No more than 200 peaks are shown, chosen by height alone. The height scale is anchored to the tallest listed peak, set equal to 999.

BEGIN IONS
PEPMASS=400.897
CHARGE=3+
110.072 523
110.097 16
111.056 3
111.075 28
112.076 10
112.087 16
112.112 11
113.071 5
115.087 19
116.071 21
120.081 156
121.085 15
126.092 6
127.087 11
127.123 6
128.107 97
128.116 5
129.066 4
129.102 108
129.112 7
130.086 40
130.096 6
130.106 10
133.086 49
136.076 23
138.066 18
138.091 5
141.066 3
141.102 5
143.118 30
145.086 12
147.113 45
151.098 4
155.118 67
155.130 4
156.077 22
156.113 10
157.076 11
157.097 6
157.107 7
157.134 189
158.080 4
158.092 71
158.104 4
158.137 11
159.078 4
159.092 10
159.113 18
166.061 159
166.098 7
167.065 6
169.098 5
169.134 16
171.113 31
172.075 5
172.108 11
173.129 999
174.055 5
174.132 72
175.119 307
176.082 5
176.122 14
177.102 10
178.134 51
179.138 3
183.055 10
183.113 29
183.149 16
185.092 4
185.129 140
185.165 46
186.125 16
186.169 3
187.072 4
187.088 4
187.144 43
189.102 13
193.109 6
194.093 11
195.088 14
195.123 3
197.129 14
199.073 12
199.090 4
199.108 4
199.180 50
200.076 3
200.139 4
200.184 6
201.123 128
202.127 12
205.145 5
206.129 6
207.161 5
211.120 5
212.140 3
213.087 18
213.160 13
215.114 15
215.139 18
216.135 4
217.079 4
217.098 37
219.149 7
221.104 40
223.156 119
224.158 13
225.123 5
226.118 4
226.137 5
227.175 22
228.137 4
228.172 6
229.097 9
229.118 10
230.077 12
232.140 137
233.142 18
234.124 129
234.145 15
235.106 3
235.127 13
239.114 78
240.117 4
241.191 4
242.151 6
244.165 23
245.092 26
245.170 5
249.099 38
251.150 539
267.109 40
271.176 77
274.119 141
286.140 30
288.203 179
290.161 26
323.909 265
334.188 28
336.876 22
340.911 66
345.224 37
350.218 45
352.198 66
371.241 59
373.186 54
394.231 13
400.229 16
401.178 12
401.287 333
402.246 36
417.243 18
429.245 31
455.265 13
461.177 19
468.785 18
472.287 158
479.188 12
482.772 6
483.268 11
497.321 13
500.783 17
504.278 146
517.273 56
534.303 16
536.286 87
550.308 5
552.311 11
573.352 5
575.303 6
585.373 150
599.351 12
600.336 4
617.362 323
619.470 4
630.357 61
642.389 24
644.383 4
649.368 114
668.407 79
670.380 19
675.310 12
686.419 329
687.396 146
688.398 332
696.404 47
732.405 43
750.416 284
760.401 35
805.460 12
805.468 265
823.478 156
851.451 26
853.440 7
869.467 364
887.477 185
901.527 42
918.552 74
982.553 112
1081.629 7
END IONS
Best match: TVLHTLTM(+15.99)LR (high, 99%)
Modifications: oxidation on M8; Elemental formula: C52H93N15O15S; Monoisotopic mass: 1199.6696 Da; Explained intensity: 43%; Neutral mass: 1199.669 Da; Order not shown by the fragments: T1-V2, T7-M8
What each peak is:
a2: 173.129
imm(H): 110.072
y7-H2O: 869.467
y6-CH4SO: 686.419
y1: 175.119
y6: 750.416
y7: 887.477
y2: 288.203
y4-CH4SO: 472.287
y7-CH4SO: 823.478
y5-CH4SO: 585.373
b2: 201.123
y5: 649.368
y8-H2O: 982.553
y4: 536.286
y2-NH3: 271.176
a2 iso1: 174.132
y1-NH3: 158.092
int(LHT): 352.198
y3-CH4SO: 371.241
int(VLH): 350.218
y6-H2O: 732.405
b2-H2O: 183.113
imm(H) iso1: 111.075
int(LHT-H2O): 334.188
y8-CH4SO 2+: 468.785
y8 2+: 500.783
imm(R-NH3): 112.087
b5-H2O: 534.303
y1 iso1: 176.122
b2 iso1: 202.127
b5: 552.311
y1-H2O: 157.107
b4 2+: 226.137

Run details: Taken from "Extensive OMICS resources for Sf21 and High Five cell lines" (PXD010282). The study covers Spodoptera frugiperda and Trichoplusia ni. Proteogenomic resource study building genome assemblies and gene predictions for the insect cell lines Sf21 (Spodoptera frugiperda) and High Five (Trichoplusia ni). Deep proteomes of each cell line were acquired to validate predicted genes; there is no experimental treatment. Sample details: strain: Sf21; material: cells; extract: tryptic peptides, high pH reversed-phase prefractionated; method: MaxQuant Andromeda peak list, HCD FTMS. Peptides were generated by digestion with trypsin. Fragment m/z values are singly charged equivalents where a charge could be assigned, and as recorded otherwise.